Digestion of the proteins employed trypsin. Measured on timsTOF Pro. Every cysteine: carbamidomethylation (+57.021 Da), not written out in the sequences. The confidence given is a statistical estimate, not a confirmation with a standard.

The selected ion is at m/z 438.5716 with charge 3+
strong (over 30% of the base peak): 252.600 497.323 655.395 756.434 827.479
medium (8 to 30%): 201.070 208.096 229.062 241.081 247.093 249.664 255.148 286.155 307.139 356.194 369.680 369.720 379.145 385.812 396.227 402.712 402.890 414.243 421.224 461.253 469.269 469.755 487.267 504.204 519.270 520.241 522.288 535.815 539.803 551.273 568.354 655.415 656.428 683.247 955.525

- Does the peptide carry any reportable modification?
  Modifications to report: none.

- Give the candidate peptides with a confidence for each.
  {"MNIQATSAPKPR": "99%"}

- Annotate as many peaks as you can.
  * 229.062 = b2-17
* 255.148 = y2-17
* 356.194 = internal-NIQ
* 369.720 = y7-18^2
* 414.243 = y8^2
* 469.269 = y9-18^2
* 469.755 = y9-17^2
* 497.323 = y4
* 568.354 = y5
* 655.395 = y6
* 756.434 = y7
* 827.479 = y8
* 955.525 = y9

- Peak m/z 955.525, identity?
  What appears at m/z 955.525 is y9, namely the last 9 residues (QATSAPKPR), charge 1+.

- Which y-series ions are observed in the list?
  y4, y5, y6, y7, y8 and y9.